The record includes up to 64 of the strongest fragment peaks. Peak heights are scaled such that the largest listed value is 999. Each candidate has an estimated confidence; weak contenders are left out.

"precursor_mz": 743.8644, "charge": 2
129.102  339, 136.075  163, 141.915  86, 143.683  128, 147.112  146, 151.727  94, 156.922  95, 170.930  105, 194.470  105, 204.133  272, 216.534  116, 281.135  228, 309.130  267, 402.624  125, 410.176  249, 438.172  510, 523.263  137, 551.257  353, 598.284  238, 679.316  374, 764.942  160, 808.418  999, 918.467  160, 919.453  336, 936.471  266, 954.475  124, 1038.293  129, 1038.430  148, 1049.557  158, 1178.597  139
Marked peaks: 129.102 (y(1)-H2O), 136.075 (immonium Y), 147.112 (y(1)), 204.133 (y(2)), 281.135 (a(4)), 309.130 (b(4)), 410.176 (a(5)), 438.172 (b(5)), 523.263 (a(6)), 551.257 (b(6)), 598.284 (y(6)), 679.316 (b(7)), 808.418 (y(8)), 918.467 (y(9)-H2O), 919.453 (y(9)-NH3), 936.471 (y(9)), 1049.557 (y(10)), 1178.597 (y(11))
Candidate: GGGHEIQPLGSSYGK (confidence 0.99)
Modifications: none; Calculated monoisotopic mass: 1485.7212 Da; Mass error: -4.7 ppm; Explained intensity: 79%; Bonds covered: 7 of 14; Taxon: Flavobacterium johnsoniae

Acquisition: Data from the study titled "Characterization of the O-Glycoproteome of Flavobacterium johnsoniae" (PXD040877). Taxonomy: Flavobacterium johnsoniae UW101. Sample details: strain: UW101; extract: SDS-PAGE gel bands, trypsin digest. The protease here was trypsin. Recorded on Orbitrap Fusion Lumos.